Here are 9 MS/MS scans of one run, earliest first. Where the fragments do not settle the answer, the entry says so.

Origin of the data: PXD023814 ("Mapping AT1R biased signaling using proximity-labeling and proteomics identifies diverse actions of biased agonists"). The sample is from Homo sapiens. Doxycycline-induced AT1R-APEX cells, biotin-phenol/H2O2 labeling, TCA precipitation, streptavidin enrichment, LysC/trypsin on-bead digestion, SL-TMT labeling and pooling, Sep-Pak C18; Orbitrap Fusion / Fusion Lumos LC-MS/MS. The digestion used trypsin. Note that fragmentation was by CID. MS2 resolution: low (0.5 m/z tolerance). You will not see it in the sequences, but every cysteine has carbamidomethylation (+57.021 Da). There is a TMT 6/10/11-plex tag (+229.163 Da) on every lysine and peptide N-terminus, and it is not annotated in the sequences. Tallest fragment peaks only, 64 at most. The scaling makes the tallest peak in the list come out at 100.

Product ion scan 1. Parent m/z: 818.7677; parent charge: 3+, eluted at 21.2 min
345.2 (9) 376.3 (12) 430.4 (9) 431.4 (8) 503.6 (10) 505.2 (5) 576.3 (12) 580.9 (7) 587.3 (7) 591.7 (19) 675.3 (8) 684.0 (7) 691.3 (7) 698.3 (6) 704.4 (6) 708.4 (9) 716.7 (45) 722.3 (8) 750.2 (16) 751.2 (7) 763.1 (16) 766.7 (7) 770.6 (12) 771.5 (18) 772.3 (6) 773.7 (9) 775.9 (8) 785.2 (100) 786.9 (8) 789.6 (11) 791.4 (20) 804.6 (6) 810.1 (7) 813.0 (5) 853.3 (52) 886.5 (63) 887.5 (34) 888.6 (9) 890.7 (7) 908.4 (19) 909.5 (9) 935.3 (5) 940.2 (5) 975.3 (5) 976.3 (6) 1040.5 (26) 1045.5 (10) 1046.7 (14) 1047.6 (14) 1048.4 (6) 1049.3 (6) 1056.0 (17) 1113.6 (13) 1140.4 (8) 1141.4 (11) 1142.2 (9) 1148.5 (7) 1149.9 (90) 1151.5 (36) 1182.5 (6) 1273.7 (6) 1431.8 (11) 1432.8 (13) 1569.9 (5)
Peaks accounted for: none made
Proposed peptide: no confident match
Precursor neutral mass: 2453.281 Da

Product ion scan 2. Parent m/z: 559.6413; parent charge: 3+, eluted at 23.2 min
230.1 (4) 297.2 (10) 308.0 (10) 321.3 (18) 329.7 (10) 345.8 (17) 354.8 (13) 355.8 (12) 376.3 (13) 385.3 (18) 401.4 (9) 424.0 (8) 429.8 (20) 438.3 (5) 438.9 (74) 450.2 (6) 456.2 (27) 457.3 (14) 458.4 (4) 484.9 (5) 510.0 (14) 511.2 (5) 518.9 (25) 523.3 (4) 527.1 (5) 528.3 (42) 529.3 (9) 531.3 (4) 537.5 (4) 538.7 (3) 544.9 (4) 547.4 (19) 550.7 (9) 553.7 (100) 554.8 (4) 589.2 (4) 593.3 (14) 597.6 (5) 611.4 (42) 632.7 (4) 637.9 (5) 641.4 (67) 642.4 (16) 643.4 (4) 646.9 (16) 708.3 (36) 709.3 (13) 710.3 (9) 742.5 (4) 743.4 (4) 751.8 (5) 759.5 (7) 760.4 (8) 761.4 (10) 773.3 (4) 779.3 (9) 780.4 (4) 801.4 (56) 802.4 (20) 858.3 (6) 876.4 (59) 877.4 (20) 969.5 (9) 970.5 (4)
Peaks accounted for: 385.3 is y3 +PLR, 456.2 is y4 +A, 593.3 is y5 +H, 297.2 is y5++, 708.3 is y6 +N(deam), 354.8 is y6++, 779.3 is y7 +A, 876.4 is y8 +P, 438.9 is y8++, 518.9 is y9++ +C, 528.3 is b3 +NLA, 641.4 is b4 +L, 321.3 is b4++, 801.4 is b5 +C, 401.4 is b5++, 969.5 is b7 +PA, 611.4 is b9++ +N(deam)H, 646.9 is b10++ +A, 751.8 is b12++ +PL, 438.3 is y4-H2O, 637.9 is b10-H2O++, 553.7 is parent-H2O+++, 529.3 is b3 isotope, 642.4 is b4 isotope, 709.3 is y6 isotope, 780.4 is y7 isotope, 802.4 is b5 isotope, 877.4 is y8 isotope, 970.5 is b7 isotope
Proposed peptide: NLALCPAN(deam)HAPLR
Posterior probability: 0.99
Other contenders: none found
Error: -0.6 ppm
Share of listed intensity explained: 74%
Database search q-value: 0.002
From protein: Catenin beta-1 (CTNNB1, P35222)
Position in protein: 516-528
Taxon: Homo sapiens
Precursor neutral mass: 1675.902 Da

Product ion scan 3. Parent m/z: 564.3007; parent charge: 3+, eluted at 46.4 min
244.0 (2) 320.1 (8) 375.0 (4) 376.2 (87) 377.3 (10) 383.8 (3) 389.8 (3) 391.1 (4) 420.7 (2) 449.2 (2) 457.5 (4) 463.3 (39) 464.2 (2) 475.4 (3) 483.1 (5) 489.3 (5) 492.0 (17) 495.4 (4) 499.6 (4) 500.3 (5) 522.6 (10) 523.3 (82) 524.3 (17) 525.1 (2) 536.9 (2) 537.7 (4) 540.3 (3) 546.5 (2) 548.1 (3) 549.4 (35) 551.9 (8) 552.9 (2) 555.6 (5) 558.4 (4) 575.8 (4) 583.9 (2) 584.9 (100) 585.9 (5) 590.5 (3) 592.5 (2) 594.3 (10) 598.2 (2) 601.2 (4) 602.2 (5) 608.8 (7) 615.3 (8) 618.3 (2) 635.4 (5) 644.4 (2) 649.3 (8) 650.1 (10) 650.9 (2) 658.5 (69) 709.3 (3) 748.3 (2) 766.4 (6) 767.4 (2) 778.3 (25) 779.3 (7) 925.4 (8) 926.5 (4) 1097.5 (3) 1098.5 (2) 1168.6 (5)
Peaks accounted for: 376.2 is y1 +K, 523.3 is y2 +F, 594.3 is y3 +A, 709.3 is y4 +D, 766.4 is y5 +G, 383.8 is y5++, 500.3 is b3 +QAA, 615.3 is b4 +D, 778.3 is b5 +Y, 389.8 is b5++, 925.4 is b6 +F, 463.3 is b6++, 492.0 is b7++ +G, 1097.5 is b8 +D, 549.4 is b8++, 1168.6 is b9 +A, 584.9 is b9++, 658.5 is b10++ +F, 540.3 is b8-H2O++, 575.8 is b9-H2O++, 649.3 is b10-H2O++, 377.3 is y1 isotope, 524.3 is y2 isotope, 767.4 is y5 isotope, 779.3 is b5 isotope, 926.5 is b6 isotope, 1098.5 is b8 isotope
Proposed peptide: QAADYFGDAFK
Posterior probability: 0.99
Other contenders: none found
Error: +2.0 ppm
Share of listed intensity explained: 80%
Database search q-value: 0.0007
From protein: Programmed cell death 6-interacting protein (PDCD6IP, Q8WUM4)
Position in protein: 219-229
Taxon: Homo sapiens
Precursor neutral mass: 1689.880 Da

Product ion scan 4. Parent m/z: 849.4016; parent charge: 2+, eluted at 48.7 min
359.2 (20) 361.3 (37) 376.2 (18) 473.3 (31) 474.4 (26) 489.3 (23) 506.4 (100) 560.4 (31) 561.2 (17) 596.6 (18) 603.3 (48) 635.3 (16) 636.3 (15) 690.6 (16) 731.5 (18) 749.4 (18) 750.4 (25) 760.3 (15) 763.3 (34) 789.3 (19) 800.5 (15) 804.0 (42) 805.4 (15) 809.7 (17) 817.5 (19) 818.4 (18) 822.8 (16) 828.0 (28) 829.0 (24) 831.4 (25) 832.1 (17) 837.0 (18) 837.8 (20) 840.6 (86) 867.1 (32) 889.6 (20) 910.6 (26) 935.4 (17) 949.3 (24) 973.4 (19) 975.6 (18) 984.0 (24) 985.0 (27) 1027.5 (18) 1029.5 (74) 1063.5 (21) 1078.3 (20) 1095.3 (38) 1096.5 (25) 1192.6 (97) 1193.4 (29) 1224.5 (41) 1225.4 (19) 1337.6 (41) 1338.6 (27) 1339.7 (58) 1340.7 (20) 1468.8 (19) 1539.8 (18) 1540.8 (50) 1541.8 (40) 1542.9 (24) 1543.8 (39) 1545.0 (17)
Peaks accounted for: 359.2 is y3 +PSR, 506.4 is y4 +F, 635.3 is y5 +E, 749.4 is y6 +N, 935.4 is y7 +W, 1095.3 is y8 +C, 1224.5 is y9 +E, 1337.6 is y10 +I, 361.3 is b1 +M, 603.3 is b3 +IE, 763.3 is b4 +C, 949.3 is b5 +W, 1063.5 is b6 +N, 1192.6 is b7 +E, 1339.7 is b8 +F, 489.3 is y4-NH3, 840.6 is parent-H2O++, 1193.4 is b7 isotope, 1225.4 is y9 isotope, 1338.6 is y10 isotope, 1340.7 is b8 isotope
Proposed peptide: MIECWNEFPSR
Posterior probability: 0.99
Other contenders: none found
Error: -1.1 ppm
Share of listed intensity explained: 44%
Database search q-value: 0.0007
From protein: Tyrosine-protein kinase transmembrane receptor ROR2 (ROR2, Q01974)
Position in protein: 725-735
Taxon: Homo sapiens
Precursor neutral mass: 1696.789 Da

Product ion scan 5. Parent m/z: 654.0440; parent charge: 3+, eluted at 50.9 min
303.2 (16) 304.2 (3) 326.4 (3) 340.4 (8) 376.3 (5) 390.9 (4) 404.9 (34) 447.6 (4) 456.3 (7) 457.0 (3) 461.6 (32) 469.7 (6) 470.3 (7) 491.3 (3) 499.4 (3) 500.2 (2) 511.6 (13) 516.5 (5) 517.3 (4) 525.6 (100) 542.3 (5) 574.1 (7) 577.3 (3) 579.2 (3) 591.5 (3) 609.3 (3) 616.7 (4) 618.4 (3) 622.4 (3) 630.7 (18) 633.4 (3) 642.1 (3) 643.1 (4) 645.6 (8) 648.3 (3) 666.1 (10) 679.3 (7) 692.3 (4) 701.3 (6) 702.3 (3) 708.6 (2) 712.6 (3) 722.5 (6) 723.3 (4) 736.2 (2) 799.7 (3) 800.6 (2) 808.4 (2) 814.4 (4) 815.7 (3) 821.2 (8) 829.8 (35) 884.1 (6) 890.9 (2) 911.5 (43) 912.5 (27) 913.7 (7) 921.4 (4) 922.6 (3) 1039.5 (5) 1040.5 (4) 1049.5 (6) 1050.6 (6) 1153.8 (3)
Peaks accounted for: 303.2 is y2 +QR, 814.4 is y7, 911.5 is y8 +P, 456.3 is y8++, 1039.5 is y9 +Q, 542.3 is b4, 679.3 is b5 +H, 340.4 is b5++, 808.4 is b6 +E, 404.9 is b6++, 921.4 is b7 +L, 461.6 is b7++, 1049.5 is b8 +Q, 525.6 is b8++, 630.7 is b10++ +PL, 666.1 is b11++ +A, 722.5 is b12++ +I, 829.8 is b14++ +VD, 511.6 is y9-H2O++ or y9-NH3++, 912.5 is y8 isotope, 922.6 is b7 isotope
Proposed peptide: LAAGHELQPLAIVDQR
Posterior probability: 0.99
Other contenders: none found
Error: -0.1 ppm
Share of listed intensity explained: 69%
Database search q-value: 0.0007
From protein: Gap junction alpha-1 protein (GJA1, P17302)
Position in protein: 347-362
Taxon: Homo sapiens
Precursor neutral mass: 1959.110 Da

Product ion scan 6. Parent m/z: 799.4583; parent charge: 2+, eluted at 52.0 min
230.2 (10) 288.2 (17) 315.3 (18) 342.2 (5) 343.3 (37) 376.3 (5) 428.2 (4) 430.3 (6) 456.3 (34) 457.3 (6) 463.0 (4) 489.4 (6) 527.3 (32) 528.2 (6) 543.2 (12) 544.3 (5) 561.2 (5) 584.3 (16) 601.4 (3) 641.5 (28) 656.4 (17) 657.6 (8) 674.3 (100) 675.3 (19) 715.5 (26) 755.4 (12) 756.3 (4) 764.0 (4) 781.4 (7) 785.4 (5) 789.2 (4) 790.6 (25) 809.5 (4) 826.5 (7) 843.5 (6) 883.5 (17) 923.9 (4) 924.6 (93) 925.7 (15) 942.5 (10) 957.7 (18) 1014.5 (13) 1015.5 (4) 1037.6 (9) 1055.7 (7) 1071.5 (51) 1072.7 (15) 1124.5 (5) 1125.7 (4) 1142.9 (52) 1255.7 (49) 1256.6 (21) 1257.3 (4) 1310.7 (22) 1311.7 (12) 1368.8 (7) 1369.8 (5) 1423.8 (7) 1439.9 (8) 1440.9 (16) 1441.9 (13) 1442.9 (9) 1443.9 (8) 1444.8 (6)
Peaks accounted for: 288.2 is y2 +LR, 561.2 is y5 +SGE, 674.3 is y6 +L, 1014.5 is y10, 1071.5 is y11 +G, 1255.7 is y13 +LA, 343.3 is b1 +I, 456.3 is b2 +L, 527.3 is b3 +A, 584.3 is b4 +G, 641.5 is b5 +G, 809.5 is b7 +PA, 924.6 is b8 +D, 1037.6 is b9 +L, 1310.7 is b12 +SGE, 1423.8 is b13 +L, 543.2 is y5-H2O, 656.4 is y6-H2O, 843.5 is y8-NH3, 315.3 is a1, 428.2 is a2, 790.6 is parent-H2O++, 528.2 is b3 isotope, 675.3 is y6 isotope, 925.7 is b8 isotope, 1015.5 is y10 isotope, 1072.7 is y11 isotope, 1256.6 is y13 isotope, 1311.7 is b12 isotope
Proposed peptide: ILAGGPADLSGELR
Posterior probability: 0.99
Other contenders: none found
Error: -1.1 ppm
Share of listed intensity explained: 68%
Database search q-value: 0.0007
Precursor neutral mass: 1596.902 Da

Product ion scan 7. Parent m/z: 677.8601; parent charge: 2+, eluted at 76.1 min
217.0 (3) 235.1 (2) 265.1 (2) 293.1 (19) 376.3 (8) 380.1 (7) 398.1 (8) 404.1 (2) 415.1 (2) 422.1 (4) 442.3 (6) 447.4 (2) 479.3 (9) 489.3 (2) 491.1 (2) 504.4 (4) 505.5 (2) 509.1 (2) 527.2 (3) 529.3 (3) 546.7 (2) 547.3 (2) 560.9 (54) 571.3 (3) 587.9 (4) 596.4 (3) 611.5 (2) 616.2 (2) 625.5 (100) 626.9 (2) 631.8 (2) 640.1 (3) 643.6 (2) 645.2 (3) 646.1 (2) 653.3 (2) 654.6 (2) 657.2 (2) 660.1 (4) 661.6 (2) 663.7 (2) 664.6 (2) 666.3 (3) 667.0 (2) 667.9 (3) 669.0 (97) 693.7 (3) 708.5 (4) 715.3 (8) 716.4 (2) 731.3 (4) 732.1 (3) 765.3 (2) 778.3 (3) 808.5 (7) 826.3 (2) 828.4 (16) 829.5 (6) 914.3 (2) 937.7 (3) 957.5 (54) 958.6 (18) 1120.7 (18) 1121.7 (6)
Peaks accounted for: 235.1 is y2 +ES, 398.1 is y3 +Y, 527.2 is y4 +E, 826.3 is y6 +WL, 442.3 is b2 +IV, 529.3 is b3 +S, 715.3 is b4 +W, 828.4 is b5 +L, 957.5 is b6 +E, 1120.7 is b7 +Y, 217.0 is y2-H2O, 380.1 is y3-H2O, 509.1 is y4-H2O, 669.0 is parent-H2O++, 716.4 is b4 isotope, 829.5 is b5 isotope, 958.6 is b6 isotope, 1121.7 is b7 isotope
Proposed peptide: IVSWLEYES
Posterior probability: 0.99
Other contenders: none found
Error: +2.7 ppm
Share of listed intensity explained: 47%
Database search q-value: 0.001
From protein: Peptidyl-prolyl cis-trans isomerase FKBP4 (FKBP4, Q02790)
Position in protein: 296-304
Taxon: Homo sapiens
Precursor neutral mass: 1353.706 Da

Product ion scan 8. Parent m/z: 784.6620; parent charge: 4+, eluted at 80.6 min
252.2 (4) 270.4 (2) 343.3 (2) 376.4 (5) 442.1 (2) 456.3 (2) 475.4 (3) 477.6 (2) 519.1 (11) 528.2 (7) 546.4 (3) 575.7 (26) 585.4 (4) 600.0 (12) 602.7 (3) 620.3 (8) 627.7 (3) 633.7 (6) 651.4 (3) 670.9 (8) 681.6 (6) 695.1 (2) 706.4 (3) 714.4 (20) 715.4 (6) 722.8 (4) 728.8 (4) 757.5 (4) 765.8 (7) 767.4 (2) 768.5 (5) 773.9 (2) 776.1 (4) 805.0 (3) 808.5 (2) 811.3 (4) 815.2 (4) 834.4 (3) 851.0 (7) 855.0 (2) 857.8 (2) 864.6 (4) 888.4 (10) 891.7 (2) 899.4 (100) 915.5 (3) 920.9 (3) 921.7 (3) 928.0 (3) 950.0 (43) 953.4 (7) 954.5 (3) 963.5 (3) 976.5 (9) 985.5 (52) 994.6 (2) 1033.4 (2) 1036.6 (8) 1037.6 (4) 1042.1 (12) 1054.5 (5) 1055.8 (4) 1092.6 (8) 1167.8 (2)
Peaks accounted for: 376.4 is y1 +K, 475.4 is y2 +V, 546.4 is y3 +A, 706.4 is y4 +C, 834.4 is y5 +Q, 985.5 is y6 +E(na), 899.4 is y13++, 600.0 is y13+++, 343.3 is b1 +I, 456.3 is b2 +I, 585.4 is b3 +E, 714.4 is b4 +E, 953.4 is b7 +APA, 1054.5 is b8 +T, 767.4 is b5-H2O, 864.6 is b6-H2O, 1036.6 is b8-H2O, 715.4 is b4 isotope, 954.5 is b7 isotope, 1037.6 is b8-H2O isotope
Proposed peptide: IIEEAPATIATPAVFEHMEQCAVK with a sodium ion in place of a proton (+21.982 Da); the site is not settled
Posterior probability: 0.90
Other contenders: none found
From protein: Acetyl-CoA carboxylase 1 (ACACA, Q13085)
Position in protein: 387-410
Taxon: Homo sapiens
Precursor neutral mass: 3134.619 Da

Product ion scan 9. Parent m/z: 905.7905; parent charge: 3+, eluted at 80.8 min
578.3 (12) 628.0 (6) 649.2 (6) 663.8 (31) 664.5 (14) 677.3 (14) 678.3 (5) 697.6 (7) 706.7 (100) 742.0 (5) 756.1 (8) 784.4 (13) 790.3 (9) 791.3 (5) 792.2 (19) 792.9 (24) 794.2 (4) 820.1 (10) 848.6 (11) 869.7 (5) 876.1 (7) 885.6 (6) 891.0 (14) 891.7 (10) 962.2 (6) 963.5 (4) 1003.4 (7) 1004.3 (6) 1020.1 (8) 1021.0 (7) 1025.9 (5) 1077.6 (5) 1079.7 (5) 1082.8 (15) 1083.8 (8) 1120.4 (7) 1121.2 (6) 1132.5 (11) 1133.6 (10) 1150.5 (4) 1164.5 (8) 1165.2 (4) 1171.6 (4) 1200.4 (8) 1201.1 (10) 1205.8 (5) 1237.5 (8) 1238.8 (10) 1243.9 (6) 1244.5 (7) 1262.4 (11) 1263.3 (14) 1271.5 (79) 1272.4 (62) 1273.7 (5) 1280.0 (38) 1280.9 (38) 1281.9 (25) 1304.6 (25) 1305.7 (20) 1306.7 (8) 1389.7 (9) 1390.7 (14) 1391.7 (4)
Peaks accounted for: 1077.6 is y9, 1389.7 is y13, 792.2 is y15++ +GD(na), 963.5 is y18++ +NVE, 1020.1 is y19++ +L, 1200.4 is y22++ +CTV, 578.3 is b3 +SCT, 677.3 is b4 +V, 790.3 is b5 +L, 1132.5 is b8 +NVE, 663.8 is b10++ +GD(na), 784.4 is b13++ +ALG, 820.1 is b14++ +A, 848.6 is b15++ +G, 1082.8 is b19++, 1164.5 is b20++ +Y, 1271.5 is b22++ +VD, 1171.6 is b9-H2O, 1262.4 is b22-H2O++, 678.3 is b4 isotope, 791.3 is b5 isotope
Proposed peptide: SCTVLNVEGDALGAGLLQNYVDR plus a sodium ion in place of a proton (+21.982 Da), site not determined
Posterior probability: 0.40
Other contenders: anything else 0.60
Precursor neutral mass: 2714.350 Da